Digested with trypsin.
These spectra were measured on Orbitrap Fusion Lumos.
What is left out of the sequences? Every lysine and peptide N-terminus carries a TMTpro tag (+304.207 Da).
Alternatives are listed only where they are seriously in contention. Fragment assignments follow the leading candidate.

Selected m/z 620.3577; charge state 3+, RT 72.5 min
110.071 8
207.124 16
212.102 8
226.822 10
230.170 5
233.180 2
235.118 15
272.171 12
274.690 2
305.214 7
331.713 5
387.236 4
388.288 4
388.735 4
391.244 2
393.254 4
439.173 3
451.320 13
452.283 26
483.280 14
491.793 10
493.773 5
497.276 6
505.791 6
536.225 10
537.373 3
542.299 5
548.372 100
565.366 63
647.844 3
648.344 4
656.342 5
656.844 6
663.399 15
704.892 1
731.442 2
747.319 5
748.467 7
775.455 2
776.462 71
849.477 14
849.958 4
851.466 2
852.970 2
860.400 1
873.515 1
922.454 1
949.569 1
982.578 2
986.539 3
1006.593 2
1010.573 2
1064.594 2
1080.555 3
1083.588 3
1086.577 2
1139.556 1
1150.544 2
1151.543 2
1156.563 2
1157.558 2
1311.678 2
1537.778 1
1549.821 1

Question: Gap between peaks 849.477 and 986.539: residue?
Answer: A difference of 137.062 is observed; it matches histidine (H), residue mass 137.059.

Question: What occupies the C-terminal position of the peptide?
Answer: Lysine, written K.

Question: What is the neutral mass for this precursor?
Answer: It comes to 1858.051 Da, via (m/z − 1.00728) × 3.

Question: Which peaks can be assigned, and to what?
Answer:
| m/z | ion |
|---|---|
| 110.071 | immonium H |
| 207.124 | int(PH-CO) |
| 212.102 | int(PN) |
| 235.118 | int(PH) |
| 274.690 | y2++ |
| 305.214 | tag ion |
| 439.173 | int(HWD) |
| 451.320 | y1+ |
| 452.283 | b1+ |
| 493.773 | y5++ |
| 497.276 | b6-NH3++ |
| 505.791 | b6++ |
| 536.225 | int(PHWD) |
| 537.373 | a2+ |
| 542.299 | y6++ |
| 548.372 | y2+ |
| 565.366 | b2+ |
| 647.844 | y8++ |
| 648.344 | y8++ isotope |
| 656.342 | b8++ |
| 656.844 | b8++ isotope |
| 663.399 | y3+ |
| 747.319 | int(PNPHWD) |
| 748.467 | a4+ |
| 776.462 | b4+ |
| 849.477 | y4+ |
| 873.515 | b5+ |
| 982.578 | a6+ |
| 986.539 | y5+ |
| 1010.573 | b6+ |
| 1083.588 | y6+ |
| 1311.678 | b8+ |

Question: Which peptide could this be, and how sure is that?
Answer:
- FLPNPHWDPK: 90%

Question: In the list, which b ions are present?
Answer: b1, b2, b4, b5, b6 and b8.